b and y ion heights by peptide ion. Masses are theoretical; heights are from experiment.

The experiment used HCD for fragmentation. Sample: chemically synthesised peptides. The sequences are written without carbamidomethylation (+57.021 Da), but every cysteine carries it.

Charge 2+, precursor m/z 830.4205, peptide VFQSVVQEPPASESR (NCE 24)
175.119; 1 <y1+>
247.144; 5 <b2+>
262.151; 4 <y2+>
375.203; 12 <b3+>
391.194; 2 <y3+>
462.235; 9 <b4+>
478.226; 5 <y4+>
561.303; 16 <b5+>
646.315; 5 <y6+>
660.372; 10 <b6+>
707.352; 7 <y13++>
743.368; 100 <y7+>
780.886; 1 <y14++>
788.430; 5 <b7+>
872.411; 26 <y8+>
917.473; 15 <b8+>
1000.469; 37 <y9+>
1099.538; 58 <y10+>
1198.606; 8 <y11+>
1285.638; 14 <y12+>
1413.697; 2 <y13+>

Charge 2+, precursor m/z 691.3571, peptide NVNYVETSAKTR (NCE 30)
175.119; 5 <y1+>
214.119; 69 <b2+>
276.167; 6 <y2+>
328.162; 49 <b3+>
404.262; 6 <y3+>
446.248; 5 <y8++>
491.225; 35 <b4+>
527.780; 12 <y9++>
562.331; 13 <y5+>
584.801; 59 <y10++>
590.293; 12 <b5+>
634.336; 11 <y11++>
663.378; 36 <y6+>
792.421; 100 <y7+>
891.489; 93 <y8+>
1054.553; 49 <y9+>
1168.596; 94 <y10+>

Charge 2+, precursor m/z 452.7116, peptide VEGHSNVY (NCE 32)
182.081; 100 <y1+>
229.118; 11 <b2+>
281.150; 6 <y2+>
312.640; 10 <b6++>
423.199; 15 <b4+>
510.231; 14 <b5+>
619.283; 4 <y5+>
624.274; 77 <b6+>
676.305; 6 <y6+>
723.342; 27 <b7+>
805.348; 7 <y7+>